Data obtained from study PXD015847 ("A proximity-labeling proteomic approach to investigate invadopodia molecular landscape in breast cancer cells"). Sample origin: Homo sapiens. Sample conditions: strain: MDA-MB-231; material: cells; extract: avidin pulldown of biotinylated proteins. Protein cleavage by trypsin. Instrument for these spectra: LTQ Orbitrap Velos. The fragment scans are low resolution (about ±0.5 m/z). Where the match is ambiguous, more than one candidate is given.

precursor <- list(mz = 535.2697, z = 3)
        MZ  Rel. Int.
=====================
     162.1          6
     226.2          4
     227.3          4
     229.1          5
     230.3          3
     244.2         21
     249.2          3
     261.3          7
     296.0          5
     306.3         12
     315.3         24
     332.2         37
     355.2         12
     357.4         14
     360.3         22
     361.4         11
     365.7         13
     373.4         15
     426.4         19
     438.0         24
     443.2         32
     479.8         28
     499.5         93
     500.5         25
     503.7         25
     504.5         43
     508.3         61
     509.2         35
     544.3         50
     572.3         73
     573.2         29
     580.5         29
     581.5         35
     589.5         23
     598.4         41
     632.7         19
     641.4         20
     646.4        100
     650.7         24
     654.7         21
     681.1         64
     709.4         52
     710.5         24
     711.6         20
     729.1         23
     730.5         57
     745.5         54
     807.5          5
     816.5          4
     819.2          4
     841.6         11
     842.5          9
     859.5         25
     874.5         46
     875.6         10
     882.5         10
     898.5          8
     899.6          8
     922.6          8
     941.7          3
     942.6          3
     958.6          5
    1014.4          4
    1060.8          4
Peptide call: [Acetyl]-KDSSSVVEWTQAPK
How sure: fairly high
Modifications: acetylation on the N-terminus | Elemental formula: C70H110N18O25 | Monoisotopic mass: 1602.7890 Da | Error: -1.0 ppm | Backbone bonds with an ion: 7 of 13
Fragment assignments: b_6 (646.4) | b_10-H2O++ or y_10++ (572.3) | b_12++ (681.1) | y_6 (730.5) | b_7 (745.5) | y_5 (544.3) | b_8 (874.5) | b_10++ (581.5) | y_4 or b_4-NH3 (443.2) | y_8++ (479.8) | y_7 (859.5) | y_3 (315.3) | b_8++ (438.0) | y_2 (244.2) | y_4-NH3 (426.4) | b_7++ or b_3 (373.4) | y_6++ (365.7) | b_3-H2O (355.2) | b_8 isotope (875.6) | y_8 (958.6) | y_2-H2O (226.2) | b_9 (1060.8)